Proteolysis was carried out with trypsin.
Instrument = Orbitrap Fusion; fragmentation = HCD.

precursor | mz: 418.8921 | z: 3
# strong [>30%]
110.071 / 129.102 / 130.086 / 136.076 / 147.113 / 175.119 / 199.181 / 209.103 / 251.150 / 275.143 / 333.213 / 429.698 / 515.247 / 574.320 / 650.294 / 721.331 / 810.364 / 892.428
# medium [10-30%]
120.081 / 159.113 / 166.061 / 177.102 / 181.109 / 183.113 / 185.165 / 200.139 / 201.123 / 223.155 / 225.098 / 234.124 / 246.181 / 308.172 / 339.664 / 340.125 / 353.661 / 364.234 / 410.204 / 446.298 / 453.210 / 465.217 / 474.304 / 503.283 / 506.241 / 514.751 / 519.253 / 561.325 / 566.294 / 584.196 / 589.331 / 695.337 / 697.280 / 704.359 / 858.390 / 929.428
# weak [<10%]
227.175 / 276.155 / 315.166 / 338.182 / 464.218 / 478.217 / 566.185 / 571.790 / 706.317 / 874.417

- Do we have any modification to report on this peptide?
  Modifications to report: none.

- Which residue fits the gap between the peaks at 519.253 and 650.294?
  The peaks are 131.041 apart, matching methionine (M) with residue mass 131.040.

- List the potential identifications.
  1. IIVAHAMSQER [very strong]

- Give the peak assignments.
  - imm(H), 110.071
- y1, 175.119
- a2, 199.181
- b2, 227.175
- internal-VAH, 308.172
- y7^2+, 429.698
- y8^2+, 465.217
- y9-NH3^2+, 506.241
- y9^2+, 514.751
- y4, 519.253
- y5, 650.294
- y6, 721.331
- y7, 858.390
- y8, 929.428

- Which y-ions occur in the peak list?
  y1, y4, y5, y6, y7, y8 and y9.

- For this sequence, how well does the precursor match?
  Using the theoretical m/z of 418.8923, one obtains an error of -0.5 ppm.

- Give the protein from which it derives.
  Nuclease (SMUL_1240, A0AA86AKR8, Sulfurospirillum multivorans), residues 99 to 109.

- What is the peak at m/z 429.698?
  That peak, m/z 429.698, is y7^2+: the last 7 residues (HAMSQER), charge 2+.